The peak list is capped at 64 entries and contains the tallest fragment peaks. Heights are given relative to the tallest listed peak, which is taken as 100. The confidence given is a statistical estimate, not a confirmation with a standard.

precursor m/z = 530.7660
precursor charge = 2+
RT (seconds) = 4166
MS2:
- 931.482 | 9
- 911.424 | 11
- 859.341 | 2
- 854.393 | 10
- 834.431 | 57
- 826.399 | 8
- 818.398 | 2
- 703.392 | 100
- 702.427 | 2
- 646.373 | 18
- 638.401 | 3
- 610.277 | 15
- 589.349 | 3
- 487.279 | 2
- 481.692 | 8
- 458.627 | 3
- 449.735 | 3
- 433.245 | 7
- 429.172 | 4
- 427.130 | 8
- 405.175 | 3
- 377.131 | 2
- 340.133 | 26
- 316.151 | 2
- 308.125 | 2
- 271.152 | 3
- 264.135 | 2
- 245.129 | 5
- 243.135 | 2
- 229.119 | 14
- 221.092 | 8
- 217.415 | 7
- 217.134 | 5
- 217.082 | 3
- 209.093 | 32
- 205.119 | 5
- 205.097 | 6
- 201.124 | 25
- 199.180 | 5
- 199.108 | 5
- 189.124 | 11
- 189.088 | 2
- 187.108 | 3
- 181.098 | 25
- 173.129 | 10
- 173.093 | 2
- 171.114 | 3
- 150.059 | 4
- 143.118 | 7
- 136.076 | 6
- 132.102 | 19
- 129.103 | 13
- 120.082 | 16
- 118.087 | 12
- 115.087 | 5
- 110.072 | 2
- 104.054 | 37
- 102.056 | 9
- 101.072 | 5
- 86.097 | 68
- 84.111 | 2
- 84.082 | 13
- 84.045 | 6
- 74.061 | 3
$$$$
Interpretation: EPMGGRPFGL
Certainty: 99%
Mods: none; Chemical formula: C47H73N13O13S; Calculated mass: 1059.5172 Da; Matched intensity: 67%; Species: Homo sapiens; Precursor neutral mass: 1059.517 Da; Residues the ladder does not order: P7-F8
Peak annotations:
  84.045 imm. E-H2O
  86.097 imm. L/I
  102.056 a1
  104.054 imm. M
  120.082 imm. F
  132.102 y1
  171.114 y2-H2O
  189.124 y2
  199.108 a2
  205.097 internal FG
  209.093 b2-H2O
  217.134 internal PF-CO
  245.129 internal PF
  271.152 internal GGR
  340.133 b3-H2O
  433.245 y4
  589.349 y5
  610.277 b6-H2O
  646.373 y6
  703.392 y7
  834.431 y8
  854.393 b8-H2O
  911.424 b9-H2O
  931.482 y9

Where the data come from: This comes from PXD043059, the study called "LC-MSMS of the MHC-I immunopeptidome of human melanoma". Sample species: Homo sapiens. Recorded for this sample: extract: MHC class I immunoprecipitated peptides. Digestion enzyme: none used. MS/MS acquired on orbitrap.